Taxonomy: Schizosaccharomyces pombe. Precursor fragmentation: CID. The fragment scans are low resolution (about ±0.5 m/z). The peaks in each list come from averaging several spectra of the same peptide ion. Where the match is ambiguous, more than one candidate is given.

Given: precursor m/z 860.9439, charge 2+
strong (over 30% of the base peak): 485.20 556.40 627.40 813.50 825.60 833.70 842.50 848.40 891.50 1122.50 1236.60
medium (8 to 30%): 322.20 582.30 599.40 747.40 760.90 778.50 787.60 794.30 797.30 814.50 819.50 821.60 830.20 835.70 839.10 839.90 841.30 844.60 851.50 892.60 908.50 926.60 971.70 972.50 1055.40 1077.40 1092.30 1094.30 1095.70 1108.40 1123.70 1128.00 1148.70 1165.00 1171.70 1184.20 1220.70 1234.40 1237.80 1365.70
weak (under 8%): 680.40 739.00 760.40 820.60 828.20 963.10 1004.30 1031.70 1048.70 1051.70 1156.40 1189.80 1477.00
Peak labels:
322.20	y2+ +FR
556.40	y4+ +AY
627.40	y5+ +A
813.50	y6+ +W
926.60	y7+ +I
1122.50	y9+ +PV
1236.60	y10+ +N
1365.70	y11+ +E
747.40	y12++ +Q
599.40	b5+
908.50	b8+ +PVI
582.30	b5-NH3+
778.50	b7-NH3+
891.50	b8-NH3+
1077.40	b9-NH3+
1148.70	b10-NH3+
485.20	y3+ or b4+
814.50	y6+ M+1
892.60	b8-NH3+ M+1
1123.70	y9+ M+1
Candidate peptides:
* LNQENPVIWAAYFR | 99%
Modified residues: none
Formula: C81H117N21O21
Theoretical neutral mass: 1719.8733 Da
Matched intensity: 47%
Bond coverage: 9 of 13
From protein: U3 small nucleolar RNA-associated protein 6 (utp6, O60188)